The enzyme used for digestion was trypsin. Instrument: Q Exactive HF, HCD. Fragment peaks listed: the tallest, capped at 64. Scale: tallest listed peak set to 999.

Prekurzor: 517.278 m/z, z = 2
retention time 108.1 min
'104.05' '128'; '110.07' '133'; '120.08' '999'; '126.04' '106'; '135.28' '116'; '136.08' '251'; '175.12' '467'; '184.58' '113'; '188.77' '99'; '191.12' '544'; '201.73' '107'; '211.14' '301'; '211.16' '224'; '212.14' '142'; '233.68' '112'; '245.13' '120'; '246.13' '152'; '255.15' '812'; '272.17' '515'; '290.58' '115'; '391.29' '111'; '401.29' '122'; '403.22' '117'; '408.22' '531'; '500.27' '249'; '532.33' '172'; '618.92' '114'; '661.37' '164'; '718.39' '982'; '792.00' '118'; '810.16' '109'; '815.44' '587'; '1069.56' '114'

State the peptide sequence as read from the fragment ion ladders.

The precursor m/z of 517.278 at charge 2+ translates to a neutral mass of 1032.541 Da.

The y series is read from the C-terminus and starts from water plus a proton (19.018):
y1 175.12: +156.10 = R
y3 401.29: +226.17 = tentatively L/I + L/I
y4 532.33: +131.04 = M
y5 661.37: +129.04 = E
y6 718.39: +57.02 = G
y7 815.44: +97.05 = P
From the final y ion to the full peptide (MH+): 218.11 = perhaps A + F (order unknown)

Reading, N- to C-terminus: {218.11}PGEM{226.17}R (unresolved stretches are given as masses).

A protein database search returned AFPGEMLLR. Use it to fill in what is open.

AF accounts for the 218.11 gap (calc. 218.106).
LL accounts for the 226.17 gap (calc. 226.168).
Whole peptide: calculated 1032.543 Da, measured 1032.541.

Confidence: 0.99
Interpreted peaks:
  104.05 immonium M
  120.08 immonium F
  175.12 y1
  191.12 a2
  245.13 internal FP
  401.29 y3
  408.22 y7++
  532.33 y4
  661.37 y5
  718.39 y6
  815.44 y7